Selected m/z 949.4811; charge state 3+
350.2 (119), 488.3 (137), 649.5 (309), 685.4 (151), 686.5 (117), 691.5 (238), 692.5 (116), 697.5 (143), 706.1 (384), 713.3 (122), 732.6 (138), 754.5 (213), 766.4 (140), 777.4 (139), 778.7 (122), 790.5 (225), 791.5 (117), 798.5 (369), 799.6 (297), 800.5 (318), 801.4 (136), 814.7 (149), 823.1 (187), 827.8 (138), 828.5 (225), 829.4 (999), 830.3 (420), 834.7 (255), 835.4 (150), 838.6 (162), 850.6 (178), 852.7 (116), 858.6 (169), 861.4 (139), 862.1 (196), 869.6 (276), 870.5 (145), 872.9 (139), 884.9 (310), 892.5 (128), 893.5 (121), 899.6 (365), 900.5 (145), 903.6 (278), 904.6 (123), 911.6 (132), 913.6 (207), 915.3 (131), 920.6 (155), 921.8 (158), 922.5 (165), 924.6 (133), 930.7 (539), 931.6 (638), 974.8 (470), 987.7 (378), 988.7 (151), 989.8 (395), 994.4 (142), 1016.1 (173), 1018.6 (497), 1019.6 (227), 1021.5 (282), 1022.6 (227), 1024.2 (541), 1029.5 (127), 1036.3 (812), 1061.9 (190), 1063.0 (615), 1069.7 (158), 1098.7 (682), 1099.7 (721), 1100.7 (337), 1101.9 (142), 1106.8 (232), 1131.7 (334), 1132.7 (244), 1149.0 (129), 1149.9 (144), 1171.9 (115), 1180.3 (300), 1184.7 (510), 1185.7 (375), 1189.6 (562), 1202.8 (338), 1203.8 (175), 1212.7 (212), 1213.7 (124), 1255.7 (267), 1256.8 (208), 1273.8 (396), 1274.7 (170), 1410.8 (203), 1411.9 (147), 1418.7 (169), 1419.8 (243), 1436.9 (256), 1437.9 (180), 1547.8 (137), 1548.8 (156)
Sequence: NGVVRVEDAENNLYAAIDLVC(+57.02)DKIR 99%
Chemical formula: C121H200N36O41S | Theoretical neutral mass: 2845.4392 Da | Intensity explained: 27% | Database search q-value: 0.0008 | Source protein: Sigma 54 modulation/S30EA ribosomal protein C-terminal domain-containing protein (CHLRE_05g237450v5, A0A2K3DSW0) | Species: Chlamydomonas reinhardtii | Precursor neutral mass: 2845.421 Da | Residues whose order the peaks leave open: N1-E7, A9-E10, C21-R25
Fragment annotation:
691.5 → y(5)
790.5 → y(6)
903.6 → y(7)
1018.6 → y(8)
1131.7 → y(9)
1202.8 → y(10)
1273.8 → y(11)
1436.9 → y(12)
989.8 → y(17)(2+)
754.5 → b(7)
869.6 → b(8)
1069.7 → b(10)
649.5 → b(12)(2+)
1410.8 → b(13)
706.1 → b(13)(2+)
823.1 → b(15)(2+)
858.6 → b(16)(2+)
915.3 → b(17)(2+)
1029.5 → b(19)(2+)
922.5 → b(9)-H2O
692.5 → y(5)+i
791.5 → y(6)+i
870.5 → b(8)+i
904.6 → y(7)+i
1019.6 → y(8)+i
1132.7 → y(9)+i
1203.8 → y(10)+i
1274.7 → y(11)+i
1411.9 → b(13)+i
1437.9 → y(12)+i

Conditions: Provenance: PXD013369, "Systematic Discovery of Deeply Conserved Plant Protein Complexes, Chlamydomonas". Sampled organism(s): Chlamydomonas reinhardtii. The sample: run type: fraction series; strain: UTEX 2337 (cell wall-less); material: whole cells; extract: nuclear extract (CelLytic PN kit); method: size exclusion fractionation (BioSep-SEC-s4000), Orbitrap Fusion; fraction: 34. enzyme=trypsin. Fragment masses are of low resolution, good to about 0.5 m/z.